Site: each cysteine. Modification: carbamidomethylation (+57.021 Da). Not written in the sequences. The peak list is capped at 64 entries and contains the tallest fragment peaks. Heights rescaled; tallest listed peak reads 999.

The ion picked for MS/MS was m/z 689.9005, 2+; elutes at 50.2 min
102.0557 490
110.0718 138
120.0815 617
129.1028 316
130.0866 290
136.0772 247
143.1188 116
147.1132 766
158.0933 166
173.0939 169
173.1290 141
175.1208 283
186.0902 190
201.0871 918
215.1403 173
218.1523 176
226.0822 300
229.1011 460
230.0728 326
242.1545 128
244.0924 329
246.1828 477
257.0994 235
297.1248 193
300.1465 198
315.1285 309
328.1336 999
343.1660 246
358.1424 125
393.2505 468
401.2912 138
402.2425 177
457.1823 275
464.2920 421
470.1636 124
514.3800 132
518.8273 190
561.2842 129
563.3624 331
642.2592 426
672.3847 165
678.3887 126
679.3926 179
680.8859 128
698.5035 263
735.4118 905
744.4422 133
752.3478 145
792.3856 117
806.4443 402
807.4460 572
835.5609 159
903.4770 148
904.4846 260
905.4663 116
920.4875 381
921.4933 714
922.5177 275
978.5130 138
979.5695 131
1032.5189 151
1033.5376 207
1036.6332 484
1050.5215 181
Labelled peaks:
* 175.1208 = y1
* 401.2912 = y3
* 514.3800 = y4
* 698.5035 = y6
* 835.5609 = y7
* 1036.6332 = y10
* 518.8273 = y10 2+
* 343.1660 = b4
* 752.3478 = b9
* 978.5130 = b11
* 158.0933 = y1-NH3
* 680.8859 = precursor-H2O 2+
* 110.0718 = imm H
Suggested sequence: [Formyl]-SGGLGGSHALLLLR
Probability correct: 35%
Alternative assignments: none found
Precursor neutral mass: 1377.786 Da

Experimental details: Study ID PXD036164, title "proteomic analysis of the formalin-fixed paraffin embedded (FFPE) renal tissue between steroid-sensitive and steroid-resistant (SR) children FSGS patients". The biological material was derived from Homo sapiens. The protein sample was treated with trypsin for digestion. Acquisition details: instrument Q Exactive HF, fragmentation HCD.